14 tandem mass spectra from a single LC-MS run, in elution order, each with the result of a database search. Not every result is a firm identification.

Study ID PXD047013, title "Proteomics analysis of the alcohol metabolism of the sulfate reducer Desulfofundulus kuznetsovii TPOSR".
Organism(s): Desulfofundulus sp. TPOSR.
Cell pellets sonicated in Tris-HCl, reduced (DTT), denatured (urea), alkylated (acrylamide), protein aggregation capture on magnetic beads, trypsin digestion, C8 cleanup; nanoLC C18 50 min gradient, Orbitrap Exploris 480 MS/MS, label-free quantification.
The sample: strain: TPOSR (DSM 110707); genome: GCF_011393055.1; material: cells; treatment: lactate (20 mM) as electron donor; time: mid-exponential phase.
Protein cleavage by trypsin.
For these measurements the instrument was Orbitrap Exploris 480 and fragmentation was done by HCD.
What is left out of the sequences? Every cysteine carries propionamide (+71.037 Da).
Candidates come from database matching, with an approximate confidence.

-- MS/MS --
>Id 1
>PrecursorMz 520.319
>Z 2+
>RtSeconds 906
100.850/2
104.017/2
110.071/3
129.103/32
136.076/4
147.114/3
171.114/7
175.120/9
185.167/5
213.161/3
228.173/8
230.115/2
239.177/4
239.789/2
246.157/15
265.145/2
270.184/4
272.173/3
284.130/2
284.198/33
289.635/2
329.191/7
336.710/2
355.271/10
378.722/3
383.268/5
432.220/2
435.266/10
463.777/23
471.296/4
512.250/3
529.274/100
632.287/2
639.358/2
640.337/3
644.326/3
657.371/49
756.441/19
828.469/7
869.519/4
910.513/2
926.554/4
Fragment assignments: 529.274 = y5, 657.371 = y6, 284.198 = b3, 463.777 = y9 2+, 756.441 = y7, 246.157 = y2, 355.271 = a4, 435.266 = y8 2+, 175.120 = y1, 228.173 = int. VK, 329.191 = y6 2+, 171.114 = b2, 185.167 = int. LV-CO, 383.268 = b4, 270.184 = int. GLV, 926.554 = y9, 869.519 = y8, 512.250 = y5-NH3, 378.722 = y7 2+, 213.161 = int. LV, 640.337 = y6-NH3, 432.220 = y4, 639.358 = y6-H2O, 265.145 = y5 2+
Likeliest peptide: LGLVKPGEAR - 99%
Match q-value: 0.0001 | Neutral mass: 1038.623 Da

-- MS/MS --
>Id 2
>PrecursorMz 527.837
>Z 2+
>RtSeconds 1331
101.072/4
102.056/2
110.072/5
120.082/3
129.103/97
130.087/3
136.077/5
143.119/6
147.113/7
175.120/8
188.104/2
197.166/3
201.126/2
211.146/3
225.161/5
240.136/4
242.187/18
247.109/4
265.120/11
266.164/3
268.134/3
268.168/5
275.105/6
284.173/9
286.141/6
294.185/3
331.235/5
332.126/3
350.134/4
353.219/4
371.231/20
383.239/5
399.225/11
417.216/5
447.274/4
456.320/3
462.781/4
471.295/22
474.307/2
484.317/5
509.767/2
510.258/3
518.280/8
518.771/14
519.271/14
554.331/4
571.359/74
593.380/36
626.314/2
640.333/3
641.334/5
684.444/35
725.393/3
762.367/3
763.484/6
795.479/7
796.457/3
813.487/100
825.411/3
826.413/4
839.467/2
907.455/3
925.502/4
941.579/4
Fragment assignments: 813.487 = y7, 571.359 = y5, 684.444 = y6, 471.295 = y8 2+, 371.231 = b3, 242.187 = b2, 175.120 = y1, 795.479 = y7-H2O, 484.317 = b4, 225.161 = b2-NH3, 462.781 = y8-NH3 2+, 353.219 = b3-H2O, 941.579 = y8, 554.331 = y5-NH3, 796.457 = y7-NH3, 456.320 = a4, 211.146 = int. LP, 102.056 = immonium E, 201.126 = int. SL, 474.307 = y4
Likeliest peptide: LKELPVSLR - 99%
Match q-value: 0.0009 | Neutral mass: 1053.659 Da
Probable second peptide in the scan: EYGIPIVHK, charge 2, m/z 528.30; its peaks: 147.113 = y1, 284.173 = y2, 350.134 = b3, 383.239 = y3, 593.380 = y5, 763.484 = y7

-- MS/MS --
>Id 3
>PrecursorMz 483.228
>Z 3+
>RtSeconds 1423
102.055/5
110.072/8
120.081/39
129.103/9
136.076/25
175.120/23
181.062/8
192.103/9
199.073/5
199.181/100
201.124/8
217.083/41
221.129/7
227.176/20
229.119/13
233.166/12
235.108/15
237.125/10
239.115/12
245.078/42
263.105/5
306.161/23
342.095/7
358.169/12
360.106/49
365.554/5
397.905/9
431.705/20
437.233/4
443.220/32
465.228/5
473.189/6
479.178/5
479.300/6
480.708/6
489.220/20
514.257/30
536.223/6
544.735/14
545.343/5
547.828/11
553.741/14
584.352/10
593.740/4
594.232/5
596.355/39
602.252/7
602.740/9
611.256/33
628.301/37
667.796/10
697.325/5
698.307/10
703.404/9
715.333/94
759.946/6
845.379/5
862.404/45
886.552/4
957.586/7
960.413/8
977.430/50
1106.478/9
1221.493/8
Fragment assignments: 199.181 = a2, 715.333 = y6, 977.430 = y8, 360.106 = int. DED, 862.404 = y7, 245.078 = int. DE, 217.083 = int. DE-CO, 120.081 = immonium F, 628.301 = y5, 611.256 = y10 2+, 443.220 = y3, 514.257 = y4, 175.120 = y1, 306.161 = y2, 489.220 = y8 2+, 431.705 = y7 2+, 227.176 = b2, 235.108 = int. FS, 544.735 = y9-H2O 2+, 553.741 = y9 2+, 229.119 = int. LD, 358.169 = y6 2+, 698.307 = y6-NH3, 667.796 = y11 2+, 602.740 = y10-NH3 2+, 1106.478 = y9, 1221.493 = y10, 110.072 = immonium H, 201.124 = int. LD-CO, 342.095 = int. DED-H2O, 602.252 = y10-H2O 2+, 480.708 = y8-NH3 2+, 473.189 = int. LDED, 845.379 = y7-NH3, 102.055 = immonium E, 479.178 = int. EDFS, 263.105 = int. DF, 697.325 = y6-H2O
Likeliest peptide: LLDEDFSNAHMR - 99%
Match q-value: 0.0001 | Neutral mass: 1446.662 Da

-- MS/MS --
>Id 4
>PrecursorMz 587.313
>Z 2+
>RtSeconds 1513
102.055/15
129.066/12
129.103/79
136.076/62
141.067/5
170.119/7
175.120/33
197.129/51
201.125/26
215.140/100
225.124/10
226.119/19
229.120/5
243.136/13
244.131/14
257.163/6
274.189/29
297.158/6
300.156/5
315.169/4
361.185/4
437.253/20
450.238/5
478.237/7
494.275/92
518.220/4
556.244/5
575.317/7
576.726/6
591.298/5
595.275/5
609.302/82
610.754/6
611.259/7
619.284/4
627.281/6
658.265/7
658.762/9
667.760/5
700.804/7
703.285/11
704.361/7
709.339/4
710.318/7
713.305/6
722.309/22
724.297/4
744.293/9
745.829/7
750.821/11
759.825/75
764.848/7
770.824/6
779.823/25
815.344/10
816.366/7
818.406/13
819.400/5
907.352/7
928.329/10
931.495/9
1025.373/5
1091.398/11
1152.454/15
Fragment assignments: 215.140 = a2, 175.120 = y1, 102.055 = a1, 818.406 = y7, 243.136 = b2, 225.124 = b2-H2O, 931.495 = y8, 704.361 = y6, 575.317 = y5, 361.185 = y3
Likeliest peptide: ELLNETLADR - 99%
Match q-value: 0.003 | Neutral mass: 1172.611 Da

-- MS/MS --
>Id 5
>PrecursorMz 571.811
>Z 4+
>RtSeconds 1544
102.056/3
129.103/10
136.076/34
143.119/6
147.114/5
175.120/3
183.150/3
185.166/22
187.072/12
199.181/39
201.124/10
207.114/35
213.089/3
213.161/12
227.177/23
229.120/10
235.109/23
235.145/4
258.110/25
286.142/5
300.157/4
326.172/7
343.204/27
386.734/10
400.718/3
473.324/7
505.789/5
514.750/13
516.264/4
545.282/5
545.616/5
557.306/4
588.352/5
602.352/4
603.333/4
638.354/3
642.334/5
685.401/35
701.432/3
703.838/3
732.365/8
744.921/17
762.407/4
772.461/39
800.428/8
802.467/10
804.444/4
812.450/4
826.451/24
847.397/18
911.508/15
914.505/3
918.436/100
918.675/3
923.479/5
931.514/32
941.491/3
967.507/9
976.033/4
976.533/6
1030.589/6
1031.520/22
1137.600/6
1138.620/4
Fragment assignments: 207.114 = a2, 685.401 = y6, 136.076 = immonium Y, 343.204 = y6 2+, 826.451 = y15 2+, 235.109 = b2, 744.921 = y14 2+, 911.508 = y17 2+, 129.103 = y1-H2O, 967.507 = y18-NH3 2+, 800.428 = y7, 473.324 = y4, 326.172 = int. PID, 976.533 = y18 2+ 13C, 147.114 = y1, 286.142 = int. VEG, 505.789 = y9 2+, 588.352 = y5, 545.282 = b10-NH3 2+, 300.157 = int. EGL, 976.033 = y18 2+, 400.718 = y7 2+, 102.056 = immonium E, 638.354 = y12 2+
Likeliest peptide: AYVEGLYGRPPAPIDPDVARK - 99%
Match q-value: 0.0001 | Neutral mass: 2283.215 Da
Probable second peptide in the scan: ILADENGWVK, charge 2, m/z 572.81; its peaks: 227.177 = b2, 603.333 = y5, 847.397 = y7, 918.436 = y8, 1031.520 = y9

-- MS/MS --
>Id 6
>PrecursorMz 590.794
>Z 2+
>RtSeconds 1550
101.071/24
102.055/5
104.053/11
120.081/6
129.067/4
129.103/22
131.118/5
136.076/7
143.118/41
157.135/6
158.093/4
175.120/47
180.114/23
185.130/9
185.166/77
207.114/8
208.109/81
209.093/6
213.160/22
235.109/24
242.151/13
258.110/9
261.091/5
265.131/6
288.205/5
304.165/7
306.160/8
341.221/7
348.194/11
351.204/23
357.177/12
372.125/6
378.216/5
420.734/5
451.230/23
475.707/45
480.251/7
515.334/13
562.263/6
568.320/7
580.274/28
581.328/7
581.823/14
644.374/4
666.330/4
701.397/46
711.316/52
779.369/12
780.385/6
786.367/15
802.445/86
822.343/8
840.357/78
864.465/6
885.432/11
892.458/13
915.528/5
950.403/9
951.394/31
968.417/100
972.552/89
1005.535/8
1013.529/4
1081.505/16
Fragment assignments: 968.417 = y7, 840.357 = y6, 185.166 = a2, 711.316 = y5, 175.120 = y1, 475.707 = y7-H2O 2+, 951.394 = y7-NH3, 580.274 = y4, 101.071 = immonium Q, 451.230 = y3, 213.160 = b2, 1081.505 = y8, 242.151 = int. LQ, 104.053 = immonium M, 950.403 = y7-H2O, 258.110 = int. QE, 822.343 = y6-H2O, 304.165 = y2, 341.221 = b3, 562.263 = y4-H2O, 120.081 = immonium F, 102.055 = immonium E, 261.091 = int. EM, 158.093 = y1-NH3
Likeliest peptide: VLQEMEFER - 90%
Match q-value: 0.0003 | Neutral mass: 1179.573 Da

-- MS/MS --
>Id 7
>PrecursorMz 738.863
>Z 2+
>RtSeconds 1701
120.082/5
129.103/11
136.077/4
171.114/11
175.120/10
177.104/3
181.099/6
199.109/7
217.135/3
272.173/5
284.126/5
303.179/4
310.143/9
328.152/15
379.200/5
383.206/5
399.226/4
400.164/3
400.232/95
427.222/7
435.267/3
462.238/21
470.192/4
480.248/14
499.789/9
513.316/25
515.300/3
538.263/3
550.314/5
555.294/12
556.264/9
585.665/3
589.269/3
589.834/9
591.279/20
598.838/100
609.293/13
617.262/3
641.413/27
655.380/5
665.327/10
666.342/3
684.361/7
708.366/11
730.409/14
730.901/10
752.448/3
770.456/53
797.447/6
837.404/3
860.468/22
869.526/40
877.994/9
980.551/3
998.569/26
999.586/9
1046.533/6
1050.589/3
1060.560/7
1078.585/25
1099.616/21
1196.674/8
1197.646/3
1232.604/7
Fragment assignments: 860.468 = y8, 175.120 = y1, 665.327 = y13 2+, 1232.604 = y12, 1046.533 = y10, 120.082 = immonium F, 217.135 = a2, 589.269 = a6, 617.262 = b6, 515.300 = y5
Likeliest peptide: FPGEGEPFTGPVSR - 90%
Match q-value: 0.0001 | Neutral mass: 1475.711 Da

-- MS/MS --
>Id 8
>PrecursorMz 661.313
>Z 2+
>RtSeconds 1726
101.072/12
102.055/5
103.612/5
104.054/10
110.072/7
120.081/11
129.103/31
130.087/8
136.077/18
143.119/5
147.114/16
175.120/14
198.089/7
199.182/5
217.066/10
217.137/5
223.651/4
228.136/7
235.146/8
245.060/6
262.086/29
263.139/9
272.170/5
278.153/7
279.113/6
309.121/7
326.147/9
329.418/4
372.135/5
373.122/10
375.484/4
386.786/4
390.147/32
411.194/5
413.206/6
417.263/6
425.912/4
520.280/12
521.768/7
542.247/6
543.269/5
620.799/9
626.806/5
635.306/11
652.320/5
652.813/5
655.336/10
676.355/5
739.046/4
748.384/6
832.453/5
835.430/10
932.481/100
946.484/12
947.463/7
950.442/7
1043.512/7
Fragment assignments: 932.481 = y8, 390.147 = b3, 129.103 = y1-H2O, 262.086 = b2, 147.114 = y1, 101.072 = immonium Q, 520.280 = y4, 635.306 = y5, 835.430 = y7, 655.336 = int. PSLDEL, 104.054 = immonium M, 373.122 = b3-NH3, 326.147 = b3-CH4SO, 130.087 = y1-NH3, 278.153 = y2, 1043.512 = y9-NH3, 521.768 = y9-H2O 2+, 198.089 = b2-CH4SO, 413.206 = int. PSLD, 245.060 = b2-NH3, 748.384 = y6, 542.247 = int. PSLDE, 102.055 = immonium E, 372.135 = b3-H2O
Likeliest peptide: M[Oxidation]NQPSLDELMK - 99%
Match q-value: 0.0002 | Neutral mass: 1320.611 Da

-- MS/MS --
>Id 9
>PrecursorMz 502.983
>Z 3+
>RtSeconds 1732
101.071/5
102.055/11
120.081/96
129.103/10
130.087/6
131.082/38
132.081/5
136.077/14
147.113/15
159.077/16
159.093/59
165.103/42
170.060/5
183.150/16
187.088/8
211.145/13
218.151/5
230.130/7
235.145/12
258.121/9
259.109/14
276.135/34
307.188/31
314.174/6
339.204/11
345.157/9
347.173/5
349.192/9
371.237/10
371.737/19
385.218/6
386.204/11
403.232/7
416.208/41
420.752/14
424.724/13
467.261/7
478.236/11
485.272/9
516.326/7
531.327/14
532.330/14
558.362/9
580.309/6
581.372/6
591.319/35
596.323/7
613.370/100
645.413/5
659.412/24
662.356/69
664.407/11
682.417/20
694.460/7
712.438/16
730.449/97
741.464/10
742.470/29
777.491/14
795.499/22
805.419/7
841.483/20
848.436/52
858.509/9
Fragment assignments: 613.370 = y5, 307.188 = y5 2+, 795.499 = b7, 682.417 = b6, 712.438 = y6, 147.113 = y1, 777.491 = b7-H2O, 339.204 = int. PLQ, 664.407 = b6-H2O, 102.055 = a1, 386.204 = y3-NH3, 129.103 = y1-H2O, 403.232 = y3, 467.261 = int. PLQQ, 130.087 = y1-NH3, 385.218 = y3-H2O, 101.071 = immonium Q
Likeliest peptide: EKLTPLLVPLQQK - 90%
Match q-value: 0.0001 | Neutral mass: 1505.927 Da

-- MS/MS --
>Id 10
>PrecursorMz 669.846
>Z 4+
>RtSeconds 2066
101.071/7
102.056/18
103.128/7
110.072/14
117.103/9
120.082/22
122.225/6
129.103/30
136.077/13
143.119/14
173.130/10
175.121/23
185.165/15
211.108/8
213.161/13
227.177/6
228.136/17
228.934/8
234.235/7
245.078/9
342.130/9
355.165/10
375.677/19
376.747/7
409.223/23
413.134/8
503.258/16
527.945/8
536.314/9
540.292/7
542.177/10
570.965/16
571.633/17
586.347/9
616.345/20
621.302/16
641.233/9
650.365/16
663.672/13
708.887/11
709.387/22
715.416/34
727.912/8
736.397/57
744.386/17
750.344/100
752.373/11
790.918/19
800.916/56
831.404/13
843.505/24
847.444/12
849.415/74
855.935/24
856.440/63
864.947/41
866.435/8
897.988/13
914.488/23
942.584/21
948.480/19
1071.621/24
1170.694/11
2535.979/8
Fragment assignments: 750.344 = b7, 849.415 = b8, 856.440 = y15-NH3 2+, 736.397 = y13 2+, 800.916 = y14 2+, 864.947 = y15 2+, 715.416 = y6, 1071.621 = y9, 843.505 = y7, 855.935 = y15-H2O 2+, 175.121 = y1, 409.223 = b4, 914.488 = y16 2+, 942.584 = y8, 616.345 = y5, 375.677 = b7 2+, 948.480 = b9, 102.056 = immonium E, 228.136 = int. VQ, 650.365 = y11 2+, 621.302 = b6, 503.258 = y4, 185.165 = int. VL-CO, 110.072 = immonium H, 831.404 = b8-H2O, 213.161 = int. VL, 1170.694 = y10, 342.130 = int. PDE, 245.078 = int. DE, 536.314 = y9 2+, 101.071 = immonium Q
Likeliest peptide: HVATPDEVVQEGDEVEVKVLNVDR - 99%
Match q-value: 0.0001 | Neutral mass: 2675.355 Da

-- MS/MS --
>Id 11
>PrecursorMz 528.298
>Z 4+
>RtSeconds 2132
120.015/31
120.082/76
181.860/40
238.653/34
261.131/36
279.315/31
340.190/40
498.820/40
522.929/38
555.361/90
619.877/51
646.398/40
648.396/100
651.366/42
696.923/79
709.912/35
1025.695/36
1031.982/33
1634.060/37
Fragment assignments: 648.396 = y11 2+, 555.361 = y9 2+, 696.923 = y12 2+, 120.082 = immonium F, 619.877 = y10 2+, 498.820 = y8 2+
Likeliest peptide: ANTHFFPGEILRPLTQIR - 90%
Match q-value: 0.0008 | Neutral mass: 2109.163 Da

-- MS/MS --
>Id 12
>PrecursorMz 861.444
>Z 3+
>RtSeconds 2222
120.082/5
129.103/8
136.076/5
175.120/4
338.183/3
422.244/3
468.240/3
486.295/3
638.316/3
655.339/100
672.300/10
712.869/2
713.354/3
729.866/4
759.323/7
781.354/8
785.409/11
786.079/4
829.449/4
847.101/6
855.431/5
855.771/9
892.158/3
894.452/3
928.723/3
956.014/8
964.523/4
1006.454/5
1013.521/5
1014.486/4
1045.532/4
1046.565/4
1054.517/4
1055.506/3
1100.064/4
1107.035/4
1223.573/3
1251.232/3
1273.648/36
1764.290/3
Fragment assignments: 655.339 = y10 2+, 1273.648 = b11, 785.409 = y19 3+, 672.300 = b6, 855.771 = precursor-NH3 3+, 956.014 = y15 2+, 120.082 = immonium F, 855.431 = precursor-H2O 3+, 136.076 = immonium Y, 1013.521 = y16 2+, 175.120 = y1, 1045.532 = b9, 338.183 = y2
Likeliest peptide: LDRGDDFILLDVRTPEQFNYR - 90%
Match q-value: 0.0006 | Neutral mass: 2581.310 Da

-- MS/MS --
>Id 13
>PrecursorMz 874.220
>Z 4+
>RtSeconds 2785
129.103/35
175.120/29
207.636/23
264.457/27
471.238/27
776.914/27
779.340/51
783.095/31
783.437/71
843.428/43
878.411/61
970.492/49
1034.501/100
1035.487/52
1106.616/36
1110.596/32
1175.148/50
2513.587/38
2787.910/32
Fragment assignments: 1034.501 = y9, 878.411 = y7, 779.340 = y6, 843.428 = b8, 1110.596 = b11, 783.095 = b24 3+, 175.120 = y1
Likeliest peptide: KVNGESLDPVALVEKLNALGGANGIGVVDM[Oxidation]VENR - 60%
Neutral mass: 3492.851 Da

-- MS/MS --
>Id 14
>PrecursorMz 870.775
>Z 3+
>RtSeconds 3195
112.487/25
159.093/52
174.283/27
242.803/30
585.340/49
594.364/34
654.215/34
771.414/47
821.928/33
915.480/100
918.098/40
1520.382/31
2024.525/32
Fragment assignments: 915.480 = y8, 159.093 = immonium W, 585.340 = y5, 771.414 = y6, 594.364 = b6
Likeliest peptide: APNVLVLPGDFGWDDVGSWPALER - 60%
Neutral mass: 2609.303 Da